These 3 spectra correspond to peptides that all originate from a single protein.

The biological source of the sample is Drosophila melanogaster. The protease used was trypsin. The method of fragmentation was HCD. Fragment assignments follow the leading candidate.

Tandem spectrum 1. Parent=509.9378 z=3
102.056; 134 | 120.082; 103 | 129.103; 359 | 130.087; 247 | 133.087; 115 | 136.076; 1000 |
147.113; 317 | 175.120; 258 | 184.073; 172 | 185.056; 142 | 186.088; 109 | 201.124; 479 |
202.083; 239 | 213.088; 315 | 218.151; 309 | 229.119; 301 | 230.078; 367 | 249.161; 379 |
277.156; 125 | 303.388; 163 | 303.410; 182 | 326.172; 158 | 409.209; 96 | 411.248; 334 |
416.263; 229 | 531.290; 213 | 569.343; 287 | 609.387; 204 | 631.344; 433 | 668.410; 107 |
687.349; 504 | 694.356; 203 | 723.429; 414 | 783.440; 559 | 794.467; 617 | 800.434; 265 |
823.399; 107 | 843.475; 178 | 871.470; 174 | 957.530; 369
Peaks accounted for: 175.120 (y1), 411.248 (y3), 609.387 (y5), 723.429 (y6), 794.467 (y7), 957.530 (y8), 230.078 (b2), 202.083 (a2), 136.076 (Y immonium)
Top hit: NDLDLYANVVHVR
Posterior probability: 99%

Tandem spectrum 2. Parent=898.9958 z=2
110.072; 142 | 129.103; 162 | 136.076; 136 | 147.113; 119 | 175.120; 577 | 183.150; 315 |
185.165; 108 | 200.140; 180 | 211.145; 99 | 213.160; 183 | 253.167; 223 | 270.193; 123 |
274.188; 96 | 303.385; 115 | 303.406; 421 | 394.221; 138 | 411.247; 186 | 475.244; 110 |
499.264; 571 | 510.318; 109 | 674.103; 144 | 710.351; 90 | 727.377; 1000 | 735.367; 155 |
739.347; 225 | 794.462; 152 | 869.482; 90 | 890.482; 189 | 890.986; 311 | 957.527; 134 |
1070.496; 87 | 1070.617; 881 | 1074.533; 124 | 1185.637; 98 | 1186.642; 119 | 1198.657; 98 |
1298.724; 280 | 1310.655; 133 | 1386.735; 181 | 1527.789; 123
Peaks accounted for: 175.120 (y1), 274.188 (y2), 411.247 (y3), 510.318 (y4), 794.462 (y7), 957.527 (y8), 1070.617 (y9), 1185.637 (y10), 1298.724 (y11), 1527.789 (y13), 270.193 (b2), 499.264 (b4), 727.377 (b6), 1386.735 (b12), 394.221 (y3-NH3), 253.167 (b2-NH3), 710.351 (b6-NH3), 890.482 (prec-NH3^2), 110.072 (H immonium), 136.076 (Y immonium), 890.986 (prec-NH3^2 M+1), 1186.642 (y10 M+1)
Top hit: LRNDLDLYANVVHVR
Posterior probability: 99%

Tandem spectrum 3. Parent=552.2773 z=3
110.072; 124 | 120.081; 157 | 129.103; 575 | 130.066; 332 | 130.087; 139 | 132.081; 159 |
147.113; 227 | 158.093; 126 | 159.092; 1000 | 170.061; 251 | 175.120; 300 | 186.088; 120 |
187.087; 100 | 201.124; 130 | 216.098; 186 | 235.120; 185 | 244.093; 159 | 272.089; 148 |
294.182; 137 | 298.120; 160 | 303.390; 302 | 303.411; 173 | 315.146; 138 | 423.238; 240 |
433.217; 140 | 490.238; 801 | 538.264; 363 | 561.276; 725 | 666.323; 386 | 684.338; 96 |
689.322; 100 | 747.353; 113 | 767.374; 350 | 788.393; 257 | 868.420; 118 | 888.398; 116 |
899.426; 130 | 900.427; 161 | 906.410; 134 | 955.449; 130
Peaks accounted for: 175.120 (y1), 423.238 (y3), 538.264 (y4), 666.323 (y5), 767.374 (y6), 868.420 (y7), 955.449 (y8), 158.093 (y1-NH3), 120.081 (F immonium)
Top hit: TKDLGGQSTTQDFTR
Posterior probability: 98%

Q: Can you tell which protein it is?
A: Isocitric dehydrogenase subunit beta (Idh3b, Q9VD58).

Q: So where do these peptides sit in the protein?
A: LRNDLDLYANVVHVR (121-135), NDLDLYANVVHVR (123-135), TKDLGGQSTTQDFTR (349-363).

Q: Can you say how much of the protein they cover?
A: 8% coverage, from 30 of 370 residues.